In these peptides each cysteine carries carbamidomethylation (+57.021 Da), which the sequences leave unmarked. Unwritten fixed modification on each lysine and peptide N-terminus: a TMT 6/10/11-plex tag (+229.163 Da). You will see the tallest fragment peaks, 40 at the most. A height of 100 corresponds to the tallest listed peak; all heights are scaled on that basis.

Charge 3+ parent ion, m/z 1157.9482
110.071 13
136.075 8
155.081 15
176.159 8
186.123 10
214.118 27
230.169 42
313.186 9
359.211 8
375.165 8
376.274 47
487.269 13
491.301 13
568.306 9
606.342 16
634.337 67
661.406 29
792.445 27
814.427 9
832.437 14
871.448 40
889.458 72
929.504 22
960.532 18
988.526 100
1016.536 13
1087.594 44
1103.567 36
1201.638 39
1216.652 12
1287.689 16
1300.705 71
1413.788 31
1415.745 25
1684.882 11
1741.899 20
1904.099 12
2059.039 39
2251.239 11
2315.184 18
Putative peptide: EAGFPTGVVNVLPGYGPTAGAAISSHMGIDK
Est. probability: 99%
Modifications: only the fixed ones | Precursor mass error: -1.3 ppm | Bond coverage: 22 of 30 | Protein's organism: Nematostella vectensis
Fragment matches:
110.071 13 imm H
136.075 8 imm Y
155.081 15 int. PG
176.159 8 ?
186.123 10 int. VN-CO
214.118 27 int. VN
230.169 42 tag ion
313.186 9 int. VVN
359.211 8 b1
375.165 8 int. PGYG
376.274 47 y1
487.269 13 b3
491.301 13 y2
568.306 9 int. PTGVVN
606.342 16 a4
634.337 67 b4
661.406 29 y4
792.445 27 y5
814.427 9 b6-H2O
832.437 14 b6
871.448 40 y16++
889.458 72 b7
929.504 22 y6
960.532 18 a8
988.526 100 b8
1016.536 13 y7
1087.594 44 b9
1103.567 36 y8
1201.638 39 b10
1216.652 12 y9
1287.689 16 y10
1300.705 71 b11
1413.788 31 b12
1415.745 25 y12
1684.882 11 y15
1741.899 20 y16
1904.099 12 ?
2059.039 39 y19
2251.239 11 ?
2315.184 18 ?

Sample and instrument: Biological source: Nematostella vectensis. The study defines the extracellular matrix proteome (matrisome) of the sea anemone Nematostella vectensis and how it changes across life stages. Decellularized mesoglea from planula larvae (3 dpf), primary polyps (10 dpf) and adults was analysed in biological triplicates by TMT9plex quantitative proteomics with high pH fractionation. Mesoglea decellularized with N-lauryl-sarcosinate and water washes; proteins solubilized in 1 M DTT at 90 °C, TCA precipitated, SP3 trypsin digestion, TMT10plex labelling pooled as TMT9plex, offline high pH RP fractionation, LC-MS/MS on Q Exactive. Conditions of this sample: material: decellularized mesoglea (extracellular matrix). Protein cleavage by trypsin. Instrument | Q Exactive.